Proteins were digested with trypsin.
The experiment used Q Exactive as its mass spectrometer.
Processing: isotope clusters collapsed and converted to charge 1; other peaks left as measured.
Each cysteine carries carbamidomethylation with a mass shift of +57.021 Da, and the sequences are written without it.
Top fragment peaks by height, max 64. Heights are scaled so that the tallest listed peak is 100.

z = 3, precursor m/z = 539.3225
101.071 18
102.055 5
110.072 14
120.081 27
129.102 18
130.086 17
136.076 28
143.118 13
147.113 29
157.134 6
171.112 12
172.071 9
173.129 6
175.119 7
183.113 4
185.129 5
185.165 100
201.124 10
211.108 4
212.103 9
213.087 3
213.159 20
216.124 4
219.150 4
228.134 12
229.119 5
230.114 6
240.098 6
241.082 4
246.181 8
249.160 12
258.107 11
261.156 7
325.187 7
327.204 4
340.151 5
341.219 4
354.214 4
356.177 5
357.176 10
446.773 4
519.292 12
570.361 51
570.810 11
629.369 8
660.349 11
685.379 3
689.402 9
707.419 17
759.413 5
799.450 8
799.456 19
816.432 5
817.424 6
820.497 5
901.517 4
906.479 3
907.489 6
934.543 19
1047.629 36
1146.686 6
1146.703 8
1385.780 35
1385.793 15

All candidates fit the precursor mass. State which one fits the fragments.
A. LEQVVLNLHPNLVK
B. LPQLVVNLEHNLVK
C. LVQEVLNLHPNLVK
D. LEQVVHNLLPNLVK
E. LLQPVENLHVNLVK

LVQEVLNLHPNLVK, option C. Matches among the b and y ions: 9 for A, 2 for B, 11 for C, 5 for D and 2 for E.

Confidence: 99%
Ions assigned:
ion	m/z
Q immonium	101.071
E immonium	102.055
H immonium	110.072
y1-H2O	129.102
y1-NH3	130.086
y1	147.113
a2	185.165
int. EV-CO	201.124
int. EV-H2O	211.108
int. PN	212.103
b2	213.159
int. VQ	228.134
int. EV	229.119
int. QE-CO	230.114
int. QE-H2O	240.098
y2	246.181
int. QE	258.107
int. PNL	325.187
int. VLN	327.204
b3	341.219
y6++	354.214
int. VQE	357.176
y5	570.361
y11-H2O++	629.369
y6	707.419
y7	820.497
y8	934.543
y9	1047.629
y10	1146.703
y12-H2O	1385.793